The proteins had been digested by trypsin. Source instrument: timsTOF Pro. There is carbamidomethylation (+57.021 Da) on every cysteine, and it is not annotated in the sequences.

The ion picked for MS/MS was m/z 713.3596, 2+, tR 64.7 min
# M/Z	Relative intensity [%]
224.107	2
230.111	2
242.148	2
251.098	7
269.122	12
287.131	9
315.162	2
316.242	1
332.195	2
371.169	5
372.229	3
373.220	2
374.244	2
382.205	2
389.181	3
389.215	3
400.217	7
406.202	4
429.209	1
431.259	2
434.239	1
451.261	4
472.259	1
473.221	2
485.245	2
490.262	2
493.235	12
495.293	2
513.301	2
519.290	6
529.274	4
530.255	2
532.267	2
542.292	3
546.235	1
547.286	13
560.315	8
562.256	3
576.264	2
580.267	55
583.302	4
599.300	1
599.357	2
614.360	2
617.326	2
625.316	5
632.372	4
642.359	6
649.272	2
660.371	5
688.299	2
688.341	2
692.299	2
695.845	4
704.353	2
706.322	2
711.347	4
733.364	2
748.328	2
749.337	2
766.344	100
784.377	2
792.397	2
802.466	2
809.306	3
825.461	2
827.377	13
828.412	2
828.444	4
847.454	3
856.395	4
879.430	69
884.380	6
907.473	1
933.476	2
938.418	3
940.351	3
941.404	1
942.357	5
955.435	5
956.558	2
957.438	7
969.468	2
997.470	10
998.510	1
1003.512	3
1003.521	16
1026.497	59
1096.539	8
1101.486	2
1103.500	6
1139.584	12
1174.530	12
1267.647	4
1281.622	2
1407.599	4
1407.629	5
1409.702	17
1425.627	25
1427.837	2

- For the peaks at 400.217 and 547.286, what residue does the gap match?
  The difference is 147.069, which corresponds to phenylalanine (F), residue mass 147.068.

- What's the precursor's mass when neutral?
  That works out to 1424.705 Da: (m/z − 1.00728) × 2.

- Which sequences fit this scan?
  GTQLFLWSSSGSR [99%]

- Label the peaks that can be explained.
  TQ internal = 230.111 | QL internal = 242.148 | b3-18 = 269.122 | b3 = 287.131 | LFL internal = 374.244 | b4-18 = 382.205 | y4-17 = 389.181 | QLF internal = 389.215 | b4 = 400.217 | y4 = 406.202 | TQLF internal = 490.262 | y5 = 493.235 | a5 = 519.290 | b5-18 = 529.274 | b5-17 = 530.255 | b5 = 547.286 | y6-18 = 562.256 | y6 = 580.267 | y11-18^2+ = 625.316 | a6 = 632.372 | b6-18 = 642.359 | b6 = 660.371 | precursor-18^2+ = 704.353 | y7-18 = 748.328 | y7 = 766.344 | b7-18 = 828.444 | y8 = 879.430 | b8 = 933.476 | y9 = 1026.497 | y10 = 1139.584 | y11 = 1267.647

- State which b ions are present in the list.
  b3, b4, b5, b6 and b8.